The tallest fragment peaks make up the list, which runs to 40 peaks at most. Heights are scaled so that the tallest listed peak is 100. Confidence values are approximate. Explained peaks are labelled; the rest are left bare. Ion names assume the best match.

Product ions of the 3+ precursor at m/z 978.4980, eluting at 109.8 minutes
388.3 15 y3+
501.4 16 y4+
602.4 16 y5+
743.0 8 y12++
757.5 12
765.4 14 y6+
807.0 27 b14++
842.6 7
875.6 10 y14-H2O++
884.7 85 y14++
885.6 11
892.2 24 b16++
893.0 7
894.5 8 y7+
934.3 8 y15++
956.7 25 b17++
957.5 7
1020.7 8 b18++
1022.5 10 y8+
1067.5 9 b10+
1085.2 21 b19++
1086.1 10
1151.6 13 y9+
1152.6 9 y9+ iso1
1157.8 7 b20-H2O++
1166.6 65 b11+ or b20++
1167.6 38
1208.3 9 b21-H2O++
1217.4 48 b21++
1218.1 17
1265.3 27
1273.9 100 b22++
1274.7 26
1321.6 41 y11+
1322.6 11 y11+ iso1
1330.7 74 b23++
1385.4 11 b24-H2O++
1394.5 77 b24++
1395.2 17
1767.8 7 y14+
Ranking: {"IFSHPDVAAEVPWYGIEQEYTLLQK": 0.99}
Modifications: none
Matched intensity: 81%
Bonds covered: 13 of 24
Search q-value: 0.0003
Stretches of unproven order: I1-E10, P12-W13, G15-I16

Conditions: Taxon: Lathyrus oleraceus. Recorded for this sample: strain: k-3358 (low responsive); material: root; treatment: non-inoculated control; time: 4 weeks growth; medium: non-sterile soil. Enzyme: trypsin. Mass spectrometer LTQ Orbitrap, fragmentation CID. Low-resolution MS/MS; allow 0.5 m/z on fragment masses.